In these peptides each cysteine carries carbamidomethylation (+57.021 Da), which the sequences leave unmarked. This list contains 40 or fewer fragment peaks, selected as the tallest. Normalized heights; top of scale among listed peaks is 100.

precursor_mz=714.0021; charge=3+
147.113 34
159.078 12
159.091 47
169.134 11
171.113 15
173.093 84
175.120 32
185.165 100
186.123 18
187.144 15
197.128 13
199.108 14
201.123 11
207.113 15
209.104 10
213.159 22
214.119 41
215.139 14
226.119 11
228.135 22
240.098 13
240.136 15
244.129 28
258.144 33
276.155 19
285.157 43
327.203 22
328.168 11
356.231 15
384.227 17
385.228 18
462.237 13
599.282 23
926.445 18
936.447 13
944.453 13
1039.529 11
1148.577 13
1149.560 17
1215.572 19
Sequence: TAAYGHFGRNEPEFTWEK
Posterior probability: 0.90
Runners-up: n/a
Chemical formula: C98H134N26O29 | Calculated mass: 2138.9810 Da | Precursor error: +1.6 ppm | Intensity explained: 31% | Bond coverage: 6 of 17 | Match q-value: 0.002 | Species: Nitrospira moscoviensis | Neutral mass: 2138.984 Da | Residues the ladder does not order: T1-A2, Y4-E11, P12-T15
Annotation: 147.113 -> y1, 159.091 -> immonium W, 173.093 -> b2, 226.119 -> b3-H2O, 244.129 -> b3, 258.144 -> y2-H2O, 276.155 -> y2, 462.237 -> y3, 936.447 -> y7

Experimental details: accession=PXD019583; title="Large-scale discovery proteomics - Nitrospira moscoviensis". Sample source (organism): Nitrospira moscoviensis. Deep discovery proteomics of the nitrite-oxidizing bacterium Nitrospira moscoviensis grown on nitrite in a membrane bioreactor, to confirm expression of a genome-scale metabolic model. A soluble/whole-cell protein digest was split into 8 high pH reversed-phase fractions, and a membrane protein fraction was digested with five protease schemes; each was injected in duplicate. Conditions of this sample: strain: M-1; genome: NZ_CP011801.1; material: cells; medium: NOB mineral salts medium with nitrite; setting: membrane bioreactor, steady state; extract: membrane protein fraction (DDM solubilised). Digestion enzyme: trypsin. The instrument in this experiment was Q Exactive.